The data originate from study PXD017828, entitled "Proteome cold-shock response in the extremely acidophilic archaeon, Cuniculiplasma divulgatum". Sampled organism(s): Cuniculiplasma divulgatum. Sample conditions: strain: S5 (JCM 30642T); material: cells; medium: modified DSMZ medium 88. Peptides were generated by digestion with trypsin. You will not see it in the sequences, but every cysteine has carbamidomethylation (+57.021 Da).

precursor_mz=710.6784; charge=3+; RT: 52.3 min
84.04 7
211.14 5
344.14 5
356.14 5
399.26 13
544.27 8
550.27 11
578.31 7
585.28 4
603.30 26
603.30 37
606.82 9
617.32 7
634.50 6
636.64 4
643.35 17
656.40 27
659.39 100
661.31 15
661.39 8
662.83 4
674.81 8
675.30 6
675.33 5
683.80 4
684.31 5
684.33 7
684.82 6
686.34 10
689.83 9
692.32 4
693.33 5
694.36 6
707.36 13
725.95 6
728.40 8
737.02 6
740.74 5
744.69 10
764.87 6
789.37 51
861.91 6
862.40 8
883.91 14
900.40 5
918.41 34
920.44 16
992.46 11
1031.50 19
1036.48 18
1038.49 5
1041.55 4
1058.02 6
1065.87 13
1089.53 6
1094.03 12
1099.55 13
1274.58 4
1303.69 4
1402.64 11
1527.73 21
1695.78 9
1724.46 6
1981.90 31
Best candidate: AVSQASALQNELEGEPEETK
Est. probability: 90%
Formula: C88H144N24O37
Cleavages seen: 7 of 19
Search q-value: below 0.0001
Taxon: Cuniculiplasma divulgatum
Precursor neutral mass: 2129.013 Da
Peak assignments:
84.04 7 none
211.14 5 none
344.14 5 none
356.14 5 none
399.26 13 none
544.27 8 b6
550.27 11 none
578.31 7 none
585.28 4 y5-H2O
603.30 26 y5
603.30 37 none
606.82 9 none
617.32 7 none
634.50 6 none
636.64 4 none
643.35 17 none
656.40 27 none
659.39 100 none
661.31 15 none
661.39 8 none
662.83 4 none
674.81 8 none
675.30 6 none
675.33 5 none
683.80 4 none
684.31 5 none
684.33 7 none
684.82 6 none
686.34 10 none
689.83 9 none
692.32 4 none
693.33 5 none
694.36 6 none
707.36 13 none
725.95 6 none
728.40 8 b8
737.02 6 none
740.74 5 none
744.69 10 none
764.87 6 none
789.37 51 y7
861.91 6 none
862.40 8 none
883.91 14 none
900.40 5 y8-H2O
918.41 34 y8
920.44 16 none
992.46 11 none
1031.50 19 y9
1036.48 18 none
1038.49 5 none
1041.55 4 none
1058.02 6 none
1065.87 13 none
1089.53 6 none
1094.03 12 none
1099.55 13 b11
1274.58 4 y11
1303.69 4 none
1402.64 11 y12
1527.73 21 b15
1695.78 9 none
1724.46 6 none
1981.90 31 none